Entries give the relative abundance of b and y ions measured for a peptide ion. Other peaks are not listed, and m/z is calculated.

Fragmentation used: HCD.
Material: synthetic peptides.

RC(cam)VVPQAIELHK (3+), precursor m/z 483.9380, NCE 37
147.1128,47 (y1)
159.0732,4 (b2^2)
208.6074,28 (b3^2)
258.1416,56 (b4^2)
284.1717,267 (y2)
306.6679,24 (b5^2)
317.1390,169 (b2)
320.1949,10 (y5^2)
355.7134,3 (y6^2)
370.6972,9 (b6^2)
397.2558,112 (y3)
406.2158,18 (b7^2)
416.2075,603 (b3)
468.2691,31 (y8^2)
515.2759,1000 (b4)
526.2984,114 (y4)
612.3286,13 (b5)
639.3824,95 (y5)
647.3528,10 (y11^2)
710.4196,147 (y6)
740.3872,93 (b6)
811.4243,55 (b7)
838.4781,31 (y7)
924.5084,2 (b8)
935.5309,51 (y8)
1053.5510,9 (b9)

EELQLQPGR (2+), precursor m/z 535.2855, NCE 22
175.1190,15 (y1)
232.1404,21 (y2)
259.0925,190 (b2)
329.1932,1000 (y3)
349.7008,63 (y6^2)
372.1765,67 (b3)
406.2429,192 (y7^2)
457.2518,415 (y4)
470.7642,5 (y8^2)
500.2351,80 (b4)
570.3358,474 (y5)
613.3192,94 (b5)
698.3944,241 (y6)
741.3777,110 (b6)
811.4785,175 (y7)

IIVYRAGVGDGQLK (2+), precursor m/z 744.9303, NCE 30
147.1128,709 (y1)
227.1754,754 (b2)
260.1969,595 (y2)
326.2438,149 (b3)
445.2769,947 (y4)
560.3038,123 (y5)
582.3120,94 (y11^2)
615.3355,49 (b12^2)
617.3253,255 (y6)
631.8462,396 (y12^2)
645.4083,188 (b5)
671.8775,31 (b13^2)
688.3882,200 (y13^2)
716.3937,54 (y7)
773.4152,131 (y8)
844.4523,49 (y9)
872.5353,293 (b8)
929.5567,117 (b9)
1000.5534,50 (y10)
1044.5836,1000 (b10)
1101.6051,238 (b11)
1163.6167,178 (y11)
1229.6637,807 (b12)
1262.6852,370 (y12)
1342.7478,369 (b13)

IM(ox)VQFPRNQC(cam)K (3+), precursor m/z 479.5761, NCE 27
147.1128,43 (y1)
261.1267,121 (b2)
307.1435,26 (y2)
360.1952,12 (b3)
401.7031,47 (y6^2)
475.2373,128 (y7^2)
539.2665,214 (y8^2)
549.2449,7 (y4)
588.8008,1000 (y9^2)
662.3185,802 (y10^2)
705.3461,7 (y5)
802.3988,154 (y6)
949.4672,117 (y7)
1077.5259,46 (y8)

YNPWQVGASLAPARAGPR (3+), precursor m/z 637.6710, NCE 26
175.1190,7 (y1)
278.1135,216 (b2)
362.7143,10 (y7^2)
375.1663,12 (b3)
398.2328,11 (y8^2)
400.2303,3 (y4)
454.7749,10 (y9^2)
498.2909,24 (y10^2)
533.8094,36 (y11^2)
561.2456,14 (b4)
562.3202,394 (y12^2)
611.8544,315 (y13^2)
675.8837,415 (y14^2)
689.3042,13 (b5)
768.9233,159 (y15^2)
788.3726,18 (b6)
817.4497,1000 (y16^2)
845.3940,4 (b7)
874.4712,20 (y17^2)

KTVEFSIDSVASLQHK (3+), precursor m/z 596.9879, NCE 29
147.1128,158 (y1)
284.1717,140 (y2)
306.6768,81 (y5^2)
329.2183,23 (b3)
342.1954,211 (y6^2)
391.7296,68 (y7^2)
403.2263,30 (b7^2)
412.2303,58 (y3)
435.2456,73 (y8^2)
458.2609,72 (b4)
460.7398,44 (b8^2)
492.7591,88 (y9^2)
504.2558,66 (b9^2)
525.3143,116 (y4)
549.3011,26 (y10^2)
553.7900,30 (b10^2)
592.8171,29 (y11^2)
605.3293,208 (b5)
612.3464,529 (y5)
666.3513,96 (y12^2)
683.3835,1000 (y6)
692.3614,241 (b6)
730.8726,75 (y13^2)
780.4069,156 (y14^2)
782.4519,119 (y7)
805.4454,118 (b7)
821.9254,84 (b15^2)
830.9307,145 (y15^2)
869.4839,171 (y8)
920.4724,258 (b8)
984.5109,271 (y9)
1007.5044,328 (b9)
1097.5950,34 (y10)
1106.5729,81 (b10)

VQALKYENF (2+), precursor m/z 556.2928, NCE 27
166.0863,243 (y1)
228.1343,1000 (b2)
280.1292,141 (y2)
299.1714,299 (b3)
352.2105,2 (b6^2)
407.2107,5 (y6^2)
409.1718,9 (y3)
412.2554,65 (b4)
416.7318,20 (b7^2)
442.7292,7 (y7^2)
473.7533,28 (b8^2)
506.7585,71 (y8^2)
540.3504,16 (b5)
572.2351,56 (y4)
700.3301,150 (y5)
703.4138,27 (b6)
813.4141,190 (y6)
832.4564,82 (b7)
884.4512,841 (y7)
946.4993,78 (b8)
1012.5098,47 (y8)

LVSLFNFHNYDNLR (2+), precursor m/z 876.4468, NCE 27
175.1190,157 (y1)
213.1598,217 (b2)
288.2030,29 (y2)
300.1918,261 (b3)
402.2459,361 (y3)
413.2758,76 (b4)
466.2227,47 (y7^2)
517.2729,162 (y4)
539.7569,40 (y8^2)
560.3442,53 (b5)
596.7783,122 (y9^2)
670.3126,381 (y10^2)
674.3872,64 (b6)
680.3362,198 (y5)
726.8546,288 (y11^2)
770.3706,1000 (y12^2)
794.3792,436 (y6)
819.9048,179 (y13^2)
821.4556,74 (b7)
931.4380,596 (y7)
958.5145,135 (b8)
1072.5575,85 (b9)
1078.5065,339 (y8)
1192.5494,483 (y9)
1235.6207,59 (b10)
1339.6178,344 (y10)
1350.6477,132 (b11)
1452.7019,37 (y11)
1464.6907,30 (b12)
1539.7339,198 (y12)
1577.7747,30 (b13)